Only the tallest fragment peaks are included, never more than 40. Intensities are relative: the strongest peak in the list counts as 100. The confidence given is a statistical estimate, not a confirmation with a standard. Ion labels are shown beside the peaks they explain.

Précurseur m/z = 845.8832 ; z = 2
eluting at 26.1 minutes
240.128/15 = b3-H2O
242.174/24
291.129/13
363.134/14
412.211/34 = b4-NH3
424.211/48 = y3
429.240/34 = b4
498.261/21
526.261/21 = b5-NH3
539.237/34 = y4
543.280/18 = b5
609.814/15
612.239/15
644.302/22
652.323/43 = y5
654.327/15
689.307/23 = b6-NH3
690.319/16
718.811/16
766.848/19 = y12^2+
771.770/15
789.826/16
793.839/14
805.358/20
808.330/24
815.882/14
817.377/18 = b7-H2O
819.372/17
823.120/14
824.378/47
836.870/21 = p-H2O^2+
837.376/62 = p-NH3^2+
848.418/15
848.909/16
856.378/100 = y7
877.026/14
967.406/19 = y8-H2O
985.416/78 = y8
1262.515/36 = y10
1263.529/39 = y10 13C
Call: ASVK(+43.01)NYEGM(+15.99)IDNYK
Conf.: 90%
PTMs: carbamylation on K4 and oxidation on M9; Formula: C72H111N19O26S; Precursor mass error: -8.9 ppm; Neutral mass: 1689.752 Da

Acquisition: Sample details: organism: Macaca fascicularis; material: sperm. Proteins were digested with trypsin. Instrument: timsTOF Pro.